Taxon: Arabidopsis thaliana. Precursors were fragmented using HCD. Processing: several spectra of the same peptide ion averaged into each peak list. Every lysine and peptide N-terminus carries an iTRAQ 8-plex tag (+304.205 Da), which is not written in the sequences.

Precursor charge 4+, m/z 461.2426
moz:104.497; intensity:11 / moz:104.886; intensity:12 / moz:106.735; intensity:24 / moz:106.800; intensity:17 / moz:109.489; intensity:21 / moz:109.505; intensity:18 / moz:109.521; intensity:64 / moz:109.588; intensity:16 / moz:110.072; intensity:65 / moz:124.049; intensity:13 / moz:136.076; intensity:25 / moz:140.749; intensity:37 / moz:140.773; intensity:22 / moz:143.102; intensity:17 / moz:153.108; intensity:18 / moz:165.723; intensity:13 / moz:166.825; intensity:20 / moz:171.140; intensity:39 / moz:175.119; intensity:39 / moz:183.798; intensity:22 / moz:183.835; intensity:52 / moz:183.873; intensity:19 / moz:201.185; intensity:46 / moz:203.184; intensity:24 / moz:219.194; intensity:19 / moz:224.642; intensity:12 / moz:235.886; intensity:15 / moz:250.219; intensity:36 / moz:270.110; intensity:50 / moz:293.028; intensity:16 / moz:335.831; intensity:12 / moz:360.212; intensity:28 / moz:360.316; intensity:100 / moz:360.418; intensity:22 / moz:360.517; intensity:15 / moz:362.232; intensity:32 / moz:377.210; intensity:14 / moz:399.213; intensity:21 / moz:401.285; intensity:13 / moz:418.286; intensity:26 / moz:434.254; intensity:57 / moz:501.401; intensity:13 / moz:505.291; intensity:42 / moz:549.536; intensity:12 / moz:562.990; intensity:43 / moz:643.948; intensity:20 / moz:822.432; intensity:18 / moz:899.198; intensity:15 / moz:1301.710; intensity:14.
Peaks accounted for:
ion	m/z
immonium H	110.07
immonium Y	136.08
y1	175.12
internal-PGD	270.11
y3	399.21
b1	434.25
b2	505.29
y6	822.43
Potential peptides: {"EAFPGDVFYLHSR": 0.90}
Modified residues: only the fixed ones
Intensity explained: 24%
Backbone bonds with an ion: 5 of 12
Protein match: ATP synthase subunit alpha, mitochondrial (ATPA, P92549)
Order taken from the database: F3-V7, F8-L10, H11-S12